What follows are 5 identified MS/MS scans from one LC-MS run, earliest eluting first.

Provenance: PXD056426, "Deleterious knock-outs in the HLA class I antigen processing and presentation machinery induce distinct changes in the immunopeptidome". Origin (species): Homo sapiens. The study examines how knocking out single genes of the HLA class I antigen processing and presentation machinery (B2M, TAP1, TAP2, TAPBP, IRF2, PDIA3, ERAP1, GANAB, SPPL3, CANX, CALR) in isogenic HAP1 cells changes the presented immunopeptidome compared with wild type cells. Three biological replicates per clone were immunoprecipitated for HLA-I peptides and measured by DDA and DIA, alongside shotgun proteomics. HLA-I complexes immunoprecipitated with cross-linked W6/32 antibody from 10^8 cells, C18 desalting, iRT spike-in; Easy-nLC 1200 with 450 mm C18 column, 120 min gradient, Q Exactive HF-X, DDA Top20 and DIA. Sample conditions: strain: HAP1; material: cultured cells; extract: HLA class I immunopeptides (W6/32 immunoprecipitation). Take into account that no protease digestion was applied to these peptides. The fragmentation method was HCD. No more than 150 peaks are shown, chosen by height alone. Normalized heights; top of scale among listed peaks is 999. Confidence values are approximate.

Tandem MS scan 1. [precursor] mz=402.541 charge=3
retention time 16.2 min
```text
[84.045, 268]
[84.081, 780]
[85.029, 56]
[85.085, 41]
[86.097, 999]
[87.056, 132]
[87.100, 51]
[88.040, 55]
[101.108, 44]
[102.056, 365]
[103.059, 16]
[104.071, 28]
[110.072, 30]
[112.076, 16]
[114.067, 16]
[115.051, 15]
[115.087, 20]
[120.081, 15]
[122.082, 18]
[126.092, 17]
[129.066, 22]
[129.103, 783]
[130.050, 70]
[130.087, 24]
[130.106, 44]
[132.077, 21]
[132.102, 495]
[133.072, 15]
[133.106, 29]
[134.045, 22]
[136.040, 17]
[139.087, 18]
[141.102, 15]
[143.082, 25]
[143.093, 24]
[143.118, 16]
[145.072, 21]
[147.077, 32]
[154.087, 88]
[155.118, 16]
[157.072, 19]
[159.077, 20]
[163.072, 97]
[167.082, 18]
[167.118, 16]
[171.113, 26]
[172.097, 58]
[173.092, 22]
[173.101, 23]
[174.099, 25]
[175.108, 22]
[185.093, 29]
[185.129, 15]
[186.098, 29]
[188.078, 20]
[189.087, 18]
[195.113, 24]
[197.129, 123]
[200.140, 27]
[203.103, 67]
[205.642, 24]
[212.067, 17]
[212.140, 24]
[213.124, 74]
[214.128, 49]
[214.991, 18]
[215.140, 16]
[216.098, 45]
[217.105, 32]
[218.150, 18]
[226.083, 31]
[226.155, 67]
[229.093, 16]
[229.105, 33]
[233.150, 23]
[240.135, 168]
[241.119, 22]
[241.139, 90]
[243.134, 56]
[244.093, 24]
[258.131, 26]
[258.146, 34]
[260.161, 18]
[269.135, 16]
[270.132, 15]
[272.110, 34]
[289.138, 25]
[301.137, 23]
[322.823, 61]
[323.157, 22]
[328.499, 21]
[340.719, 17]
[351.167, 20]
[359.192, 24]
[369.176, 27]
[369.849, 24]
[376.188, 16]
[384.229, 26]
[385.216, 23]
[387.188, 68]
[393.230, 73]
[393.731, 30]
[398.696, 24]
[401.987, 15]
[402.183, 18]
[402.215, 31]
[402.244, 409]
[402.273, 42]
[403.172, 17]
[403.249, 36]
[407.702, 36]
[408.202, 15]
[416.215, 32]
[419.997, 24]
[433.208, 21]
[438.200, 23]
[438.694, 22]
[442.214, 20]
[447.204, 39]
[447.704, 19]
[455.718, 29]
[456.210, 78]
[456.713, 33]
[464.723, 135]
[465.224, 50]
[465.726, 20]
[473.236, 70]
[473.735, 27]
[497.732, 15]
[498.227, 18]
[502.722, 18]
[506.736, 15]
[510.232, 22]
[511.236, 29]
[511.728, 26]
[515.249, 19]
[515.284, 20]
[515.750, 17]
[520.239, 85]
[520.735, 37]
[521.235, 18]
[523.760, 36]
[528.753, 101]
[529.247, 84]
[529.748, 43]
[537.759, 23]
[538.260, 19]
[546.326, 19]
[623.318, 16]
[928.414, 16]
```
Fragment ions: y1+ at 132.102 | b2+ at 258.146 | b3+ at 387.188 | b4+ at 515.284 | b6++ at 359.192 | b7++ at 416.215 | b8++ at 473.236 | b9++ at 537.759 | y2-H2O+ at 243.134 | b2-H2O+ at 240.135 | b2-NH3+ at 241.119 | b3-H2O+ at 369.176 | b3-H2O++ at 185.093 | b7-NH3++ at 407.702 | b8-NH3++ at 464.723 | b9-H2O++ at 528.753 | b9-NH3++ at 529.247 | a1+ at 101.108 | imm(E-H2O) at 84.045 | imm(K-NH3) at 84.081 | imm(L/I) at 86.097 | imm(N) at 87.056 | imm(E) at 102.056 | imm(K-NH3) M+1 at 85.085 | imm(L/I) M+1 at 87.100 | imm(E) M+1 at 103.059 | y1+ M+1 at 133.106 | b7-NH3++ M+1 at 408.202 | b8-NH3++ M+1 at 465.224 | b8-NH3++ M+2 at 465.726 | b8++ M+1 at 473.735 | b9-NH3++ M+1 at 529.748 | b9++ M+1 at 538.260
Best match: KEEKTTNNEL
Conf.: 99%
Calculated monoisotopic mass: 1204.5935 Da | Explained intensity: 48% | Bond coverage: 7 of 9 | Protein: Coiled-coil domain-containing protein 112 (CCDC112, Q8NEF3) | Position in protein: 99-108 | Order taken from the database: K1-E2

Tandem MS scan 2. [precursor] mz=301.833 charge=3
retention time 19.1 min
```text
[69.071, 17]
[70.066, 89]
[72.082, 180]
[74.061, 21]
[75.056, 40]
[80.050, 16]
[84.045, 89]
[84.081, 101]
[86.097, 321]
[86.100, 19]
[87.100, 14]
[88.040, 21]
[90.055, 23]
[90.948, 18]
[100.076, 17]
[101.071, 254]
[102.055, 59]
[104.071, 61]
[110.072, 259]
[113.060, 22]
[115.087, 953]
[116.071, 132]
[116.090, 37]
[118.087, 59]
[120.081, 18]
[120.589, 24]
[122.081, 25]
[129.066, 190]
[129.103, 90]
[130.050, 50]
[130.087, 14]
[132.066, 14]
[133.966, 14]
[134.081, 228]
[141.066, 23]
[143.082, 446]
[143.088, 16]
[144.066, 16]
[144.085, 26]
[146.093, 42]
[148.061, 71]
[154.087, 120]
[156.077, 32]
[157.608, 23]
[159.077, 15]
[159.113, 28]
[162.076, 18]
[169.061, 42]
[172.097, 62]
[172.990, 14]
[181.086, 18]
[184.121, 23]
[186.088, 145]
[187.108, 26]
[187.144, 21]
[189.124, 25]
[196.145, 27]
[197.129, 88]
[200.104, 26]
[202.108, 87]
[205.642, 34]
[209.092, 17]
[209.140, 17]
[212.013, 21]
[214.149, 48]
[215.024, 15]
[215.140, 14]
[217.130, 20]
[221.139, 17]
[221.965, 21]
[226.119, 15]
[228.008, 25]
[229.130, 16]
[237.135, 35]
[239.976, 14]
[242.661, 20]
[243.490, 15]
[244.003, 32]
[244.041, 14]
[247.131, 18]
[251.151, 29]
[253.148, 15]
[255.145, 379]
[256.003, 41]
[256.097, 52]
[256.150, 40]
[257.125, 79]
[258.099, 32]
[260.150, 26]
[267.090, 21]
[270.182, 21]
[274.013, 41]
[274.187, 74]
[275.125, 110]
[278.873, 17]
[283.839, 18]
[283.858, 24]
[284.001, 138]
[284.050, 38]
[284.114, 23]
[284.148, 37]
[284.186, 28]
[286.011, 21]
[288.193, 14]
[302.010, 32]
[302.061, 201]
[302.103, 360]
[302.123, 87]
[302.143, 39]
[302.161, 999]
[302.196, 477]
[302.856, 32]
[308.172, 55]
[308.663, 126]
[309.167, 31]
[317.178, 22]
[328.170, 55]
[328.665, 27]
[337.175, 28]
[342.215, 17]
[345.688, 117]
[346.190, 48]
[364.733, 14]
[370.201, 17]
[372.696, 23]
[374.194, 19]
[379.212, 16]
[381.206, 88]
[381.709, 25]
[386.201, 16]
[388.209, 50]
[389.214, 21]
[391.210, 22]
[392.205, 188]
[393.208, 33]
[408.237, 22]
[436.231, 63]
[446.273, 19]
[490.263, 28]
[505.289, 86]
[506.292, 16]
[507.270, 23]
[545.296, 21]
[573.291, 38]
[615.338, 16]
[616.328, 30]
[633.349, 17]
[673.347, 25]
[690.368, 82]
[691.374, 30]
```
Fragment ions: y1+ at 118.087 | y2+ at 255.145 | y3+ at 392.205 | y4+ at 505.289 | y4++ at 253.148 | y5+ at 633.349 | y5++ at 317.178 | y6+ at 690.368 | y6++ at 345.688 | y7++ at 381.206 | b2+ at 143.082 | y1-H2O+ at 100.076 | y2-H2O+ at 237.135 | y3-H2O+ at 374.194 | y5-NH3++ at 308.663 | y6-NH3+ at 673.347 | y6-NH3++ at 337.175 | y7-NH3++ at 372.696 | a2+ at 115.087 | internal AG at 129.066 | internal GQ at 186.088 | internal AAG at 200.104 | internal HH-CO at 247.131 | internal IH at 251.151 | internal AGQ at 257.125 | internal HH at 275.125 | internal QIH at 379.212 | internal IHH at 388.209 | internal GQIH at 436.231 | imm(V) at 72.082 | imm(Q-NH3) at 84.045 | imm(L/I) at 86.097 | imm(Q) at 101.071 | imm(H) at 110.072 | imm(L/I) M+1 at 87.100 | a2+ M+1 at 116.090 | b2+ M+1 at 144.085 | y2+ M+1 at 256.150 | y5-NH3++ M+1 at 309.167 | y6++ M+1 at 346.190 | y7++ M+1 at 381.709 | internal IHH M+1 at 389.214 | y3+ M+1 at 393.208 | y4+ M+1 at 506.292 | y6+ M+1 at 691.374
Best match: AAAGQIHHV
Conf.: 99%
Calculated monoisotopic mass: 902.4722 Da | Explained intensity: 46% | Bond coverage: 7 of 8 | Protein: Serine palmitoyltransferase 2 (SPTLC2, O15270) | Position in protein: 40-48 | Order taken from the database: none

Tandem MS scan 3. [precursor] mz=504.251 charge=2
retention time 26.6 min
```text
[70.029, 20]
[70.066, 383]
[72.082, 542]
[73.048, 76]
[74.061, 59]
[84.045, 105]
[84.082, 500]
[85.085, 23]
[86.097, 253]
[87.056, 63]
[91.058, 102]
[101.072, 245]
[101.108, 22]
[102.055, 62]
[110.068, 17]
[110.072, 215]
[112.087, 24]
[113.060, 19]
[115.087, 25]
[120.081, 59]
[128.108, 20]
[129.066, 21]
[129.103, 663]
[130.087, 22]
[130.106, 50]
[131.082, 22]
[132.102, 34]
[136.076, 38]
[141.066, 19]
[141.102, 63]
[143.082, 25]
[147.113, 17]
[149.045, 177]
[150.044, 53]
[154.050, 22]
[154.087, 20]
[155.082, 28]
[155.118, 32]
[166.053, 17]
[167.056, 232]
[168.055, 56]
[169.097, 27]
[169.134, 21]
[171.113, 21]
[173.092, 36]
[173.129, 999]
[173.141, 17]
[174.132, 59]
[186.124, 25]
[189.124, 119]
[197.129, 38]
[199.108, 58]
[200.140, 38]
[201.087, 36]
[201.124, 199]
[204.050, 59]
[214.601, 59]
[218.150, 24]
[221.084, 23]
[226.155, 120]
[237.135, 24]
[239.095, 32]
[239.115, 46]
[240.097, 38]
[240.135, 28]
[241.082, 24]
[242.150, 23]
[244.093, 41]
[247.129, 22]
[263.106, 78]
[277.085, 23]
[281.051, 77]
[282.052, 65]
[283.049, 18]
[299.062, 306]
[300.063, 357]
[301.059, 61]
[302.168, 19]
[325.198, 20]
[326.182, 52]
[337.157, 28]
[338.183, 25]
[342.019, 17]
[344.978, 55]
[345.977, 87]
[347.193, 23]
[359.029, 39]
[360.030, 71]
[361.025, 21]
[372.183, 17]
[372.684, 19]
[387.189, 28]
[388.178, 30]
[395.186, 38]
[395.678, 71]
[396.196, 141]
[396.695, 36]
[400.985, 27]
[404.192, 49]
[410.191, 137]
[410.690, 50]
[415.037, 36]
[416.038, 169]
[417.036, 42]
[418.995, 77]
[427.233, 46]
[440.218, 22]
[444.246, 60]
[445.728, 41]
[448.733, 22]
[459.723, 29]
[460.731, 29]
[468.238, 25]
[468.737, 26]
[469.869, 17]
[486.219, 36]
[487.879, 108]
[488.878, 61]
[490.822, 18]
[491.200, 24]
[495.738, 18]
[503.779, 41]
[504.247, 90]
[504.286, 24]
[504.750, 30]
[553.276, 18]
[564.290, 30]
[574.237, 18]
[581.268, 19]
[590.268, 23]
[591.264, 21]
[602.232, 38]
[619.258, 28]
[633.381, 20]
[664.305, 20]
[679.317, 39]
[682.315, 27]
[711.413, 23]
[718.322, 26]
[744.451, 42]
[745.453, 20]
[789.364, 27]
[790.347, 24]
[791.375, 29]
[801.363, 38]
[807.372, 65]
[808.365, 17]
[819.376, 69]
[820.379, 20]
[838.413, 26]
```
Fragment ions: y2+ at 189.124 | y3+ at 326.182 | y4+ at 427.233 | y5+ at 564.290 | y6+ at 679.317 | y7+ at 807.372 | y7++ at 404.192 | y8++ at 460.731 | b2+ at 201.124 | b5+ at 581.268 | b6+ at 682.315 | b7+ at 819.376 | b7++ at 410.191 | b8++ at 459.723 | y2-H2O+ at 171.113 | y7-H2O+ at 789.364 | y7-NH3+ at 790.347 | y7-H2O++ at 395.186 | y7-NH3++ at 395.678 | b6-H2O+ at 664.305 | b7-H2O+ at 801.363 | a2+ at 173.129 | a5+ at 553.276 | a7+ at 791.375 | prec-NH3++ at 495.738 | prec++ at 504.247 | internal THV at 338.183 | internal DHTH at 491.200 | imm(V) at 72.082 | imm(T) at 74.061 | imm(Q-NH3) at 84.045 | imm(L/I) at 86.097 | imm(Q) at 101.072 | imm(H) at 110.072 | a2+ M+1 at 174.132 | b7++ M+1 at 410.690 | prec++ M+1 at 504.750 | b7+ M+1 at 820.379
Best match: SLQDHTHVA
Conf.: 99%
Calculated monoisotopic mass: 1006.4832 Da | Explained intensity: 37% | Bond coverage: 8 of 8 | Protein: Probable E3 ubiquitin-protein ligase HERC1 (HERC1, Q15751) | Position in protein: 892-900 | Order taken from the database: none

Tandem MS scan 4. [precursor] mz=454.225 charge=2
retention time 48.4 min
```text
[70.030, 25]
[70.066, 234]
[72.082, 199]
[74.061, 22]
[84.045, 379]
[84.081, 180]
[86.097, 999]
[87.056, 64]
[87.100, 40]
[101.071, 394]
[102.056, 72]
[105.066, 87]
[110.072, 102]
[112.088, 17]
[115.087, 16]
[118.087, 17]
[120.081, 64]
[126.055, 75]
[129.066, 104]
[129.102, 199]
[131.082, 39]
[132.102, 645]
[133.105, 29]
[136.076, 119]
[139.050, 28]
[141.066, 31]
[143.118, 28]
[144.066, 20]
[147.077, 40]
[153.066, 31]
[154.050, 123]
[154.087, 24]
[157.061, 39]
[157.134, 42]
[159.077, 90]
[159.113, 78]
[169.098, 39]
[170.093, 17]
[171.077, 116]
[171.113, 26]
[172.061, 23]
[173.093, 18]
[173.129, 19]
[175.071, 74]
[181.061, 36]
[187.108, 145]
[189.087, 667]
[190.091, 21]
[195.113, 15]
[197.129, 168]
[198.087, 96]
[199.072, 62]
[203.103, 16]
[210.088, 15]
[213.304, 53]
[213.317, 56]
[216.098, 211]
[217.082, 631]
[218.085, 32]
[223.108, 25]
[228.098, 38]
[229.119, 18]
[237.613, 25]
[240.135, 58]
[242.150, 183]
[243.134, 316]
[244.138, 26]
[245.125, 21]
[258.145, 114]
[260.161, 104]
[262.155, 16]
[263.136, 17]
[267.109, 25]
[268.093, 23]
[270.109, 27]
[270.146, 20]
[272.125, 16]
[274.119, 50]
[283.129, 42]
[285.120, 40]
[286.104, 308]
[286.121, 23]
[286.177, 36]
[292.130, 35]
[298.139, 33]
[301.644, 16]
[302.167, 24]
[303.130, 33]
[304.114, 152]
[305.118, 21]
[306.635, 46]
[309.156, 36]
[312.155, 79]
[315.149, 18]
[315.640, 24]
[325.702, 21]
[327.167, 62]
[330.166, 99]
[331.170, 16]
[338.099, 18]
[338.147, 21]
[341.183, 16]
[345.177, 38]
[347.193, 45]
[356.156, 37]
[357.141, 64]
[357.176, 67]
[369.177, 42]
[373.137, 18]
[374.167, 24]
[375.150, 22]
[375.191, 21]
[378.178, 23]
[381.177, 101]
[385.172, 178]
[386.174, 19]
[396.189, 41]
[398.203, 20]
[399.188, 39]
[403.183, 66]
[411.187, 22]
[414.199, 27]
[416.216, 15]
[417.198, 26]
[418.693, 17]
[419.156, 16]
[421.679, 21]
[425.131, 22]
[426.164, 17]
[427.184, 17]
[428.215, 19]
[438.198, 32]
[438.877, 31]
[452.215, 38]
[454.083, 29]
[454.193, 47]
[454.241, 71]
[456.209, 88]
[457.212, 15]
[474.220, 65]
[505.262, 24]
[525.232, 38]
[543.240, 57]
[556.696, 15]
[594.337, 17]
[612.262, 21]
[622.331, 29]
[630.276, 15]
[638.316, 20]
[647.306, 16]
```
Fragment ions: y1+ at 132.102 | y2+ at 260.161 | y3+ at 347.193 | y5+ at 505.262 | b2+ at 217.082 | b3+ at 304.114 | b4+ at 403.183 | b5+ at 474.220 | y2-H2O+ at 242.150 | y2-NH3+ at 243.134 | y3-NH3+ at 330.166 | y4-H2O+ at 416.216 | y4-NH3+ at 417.198 | b2-H2O+ at 199.072 | b3-H2O+ at 286.104 | b4-H2O+ at 385.172 | b5-H2O+ at 456.209 | b6-H2O+ at 543.240 | b7-H2O+ at 630.276 | a2+ at 189.087 | a4+ at 375.191 | internal AS-CO at 131.082 | internal AS-H2O at 141.066 | internal VA-CO at 143.118 | internal SS-CO at 147.077 | internal SS-H2O at 157.061 | internal AS at 159.077 | internal SV-CO at 159.113 | internal SV-H2O at 169.098 | internal VA at 171.113 | internal SS at 175.071 | internal SV at 187.108 | internal SQ-H2O at 198.087 | internal SQ at 216.098 | internal SVA-H2O at 240.135 | internal SVA at 258.145 | internal SSQ-H2O at 285.120 | internal SSQ at 303.130 | internal SVAS at 345.177 | internal ASSQ at 374.167 | imm(V) at 72.082 | imm(E-H2O) at 84.045 | imm(L/I) at 86.097 | imm(Q) at 101.071 | imm(E) at 102.056 | imm(L/I) M+1 at 87.100 | y1+ M+1 at 133.105 | a2+ M+1 at 190.091 | b2+ M+1 at 218.085 | y2-NH3+ M+1 at 244.138 | b3+ M+1 at 305.118 | y3-NH3+ M+1 at 331.170 | b4-H2O+ M+1 at 386.174 | b5-H2O+ M+1 at 457.212
Best match: SESVASSQL
Conf.: 99%
Calculated monoisotopic mass: 906.4294 Da | Explained intensity: 64% | Bond coverage: 7 of 8 | Protein: AN1-type zinc finger protein 6 (ZFAND6, Q6FIF0) | Position in protein: 97-105 | Order taken from the database: S1-E2

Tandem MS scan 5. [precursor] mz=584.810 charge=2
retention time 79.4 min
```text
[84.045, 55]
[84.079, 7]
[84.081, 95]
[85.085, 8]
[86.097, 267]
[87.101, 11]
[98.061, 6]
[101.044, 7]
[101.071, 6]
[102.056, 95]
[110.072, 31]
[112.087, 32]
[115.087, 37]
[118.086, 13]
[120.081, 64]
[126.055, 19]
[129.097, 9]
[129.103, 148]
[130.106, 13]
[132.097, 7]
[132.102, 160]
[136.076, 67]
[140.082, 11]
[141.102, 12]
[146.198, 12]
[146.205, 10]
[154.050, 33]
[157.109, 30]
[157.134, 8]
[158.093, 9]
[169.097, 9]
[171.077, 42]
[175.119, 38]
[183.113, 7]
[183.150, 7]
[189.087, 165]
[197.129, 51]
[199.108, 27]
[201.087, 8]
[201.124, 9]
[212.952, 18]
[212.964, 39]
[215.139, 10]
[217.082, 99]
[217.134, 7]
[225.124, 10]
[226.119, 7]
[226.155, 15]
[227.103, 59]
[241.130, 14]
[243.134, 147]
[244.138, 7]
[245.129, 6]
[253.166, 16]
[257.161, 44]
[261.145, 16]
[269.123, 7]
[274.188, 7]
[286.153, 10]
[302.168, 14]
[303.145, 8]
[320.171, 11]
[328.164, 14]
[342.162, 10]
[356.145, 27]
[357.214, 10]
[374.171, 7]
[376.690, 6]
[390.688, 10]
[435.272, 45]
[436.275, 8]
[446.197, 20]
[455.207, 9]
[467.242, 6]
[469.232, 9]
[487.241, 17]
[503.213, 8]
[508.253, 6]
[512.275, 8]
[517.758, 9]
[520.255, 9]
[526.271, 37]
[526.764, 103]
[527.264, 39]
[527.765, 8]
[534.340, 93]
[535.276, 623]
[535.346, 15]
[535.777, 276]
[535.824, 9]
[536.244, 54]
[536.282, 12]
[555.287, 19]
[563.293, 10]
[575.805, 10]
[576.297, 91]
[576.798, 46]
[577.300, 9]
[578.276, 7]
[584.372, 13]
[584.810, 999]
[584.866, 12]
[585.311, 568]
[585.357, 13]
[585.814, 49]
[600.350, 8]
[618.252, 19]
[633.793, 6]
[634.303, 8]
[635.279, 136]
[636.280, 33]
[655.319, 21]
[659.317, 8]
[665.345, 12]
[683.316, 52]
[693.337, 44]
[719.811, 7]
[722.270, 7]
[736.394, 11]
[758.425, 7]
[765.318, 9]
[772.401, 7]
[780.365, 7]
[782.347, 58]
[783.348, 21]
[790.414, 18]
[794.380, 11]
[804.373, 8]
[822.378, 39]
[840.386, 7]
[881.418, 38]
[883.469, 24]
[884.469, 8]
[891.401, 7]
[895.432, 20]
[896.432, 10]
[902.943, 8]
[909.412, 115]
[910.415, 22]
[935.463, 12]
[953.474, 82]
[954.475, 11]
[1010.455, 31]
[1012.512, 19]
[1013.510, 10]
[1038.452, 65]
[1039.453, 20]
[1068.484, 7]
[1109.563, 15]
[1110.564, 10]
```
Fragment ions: y1+ at 118.086 | y2+ at 274.188 | y4+ at 534.340 | y6+ at 736.394 | y7+ at 883.469 | y8+ at 1012.512 | b2+ at 286.153 | b4+ at 520.255 | b5+ at 635.279 | b6+ at 782.347 | b7+ at 895.432 | b8++ at 526.271 | y2-NH3+ at 257.161 | b2-NH3+ at 269.123 | b5-NH3+ at 618.252 | b6-NH3+ at 765.318 | b8-NH3++ at 517.758 | prec-H2O++ at 575.805 | prec-NH3++ at 576.297 | prec++ at 584.810 | imm(E-H2O) at 84.045 | imm(L/I) at 86.097 | imm(E) at 102.056 | imm(R-NH3) at 112.087 | imm(F) at 120.081 | imm(L/I) M+1 at 87.101 | y4+ M+1 at 535.346 | prec-NH3++ M+1 at 576.798 | prec-NH3++ M+2 at 577.300 | prec++ M+1 at 585.311 | prec++ M+2 at 585.814 | b5+ M+1 at 636.280 | b6+ M+1 at 783.348 | y7+ M+1 at 884.469 | b7+ M+1 at 896.432 | y8+ M+1 at 1013.510
Best match: REFSDFIRV
Conf.: 99%
Calculated monoisotopic mass: 1167.6037 Da | Explained intensity: 44% | Bond coverage: 8 of 8 | Protein: Structural maintenance of chromosomes flexible hinge domain-containing protein 1 (SMCHD1, A6NHR9) | Position in protein: 1239-1247 | Order taken from the database: none
Apparently also in the isolation window: SEYRFPEEL [z=2] - y1+ at 132.102 | b2+ at 217.082 | y2+ at 261.145 | y4+ at 487.241 | b4+ at 536.244 | b5+ at 683.316 | b6+ at 780.365 | y6+ at 790.414 | b7+ at 909.412 | y7+ at 953.474 | b8+ at 1038.452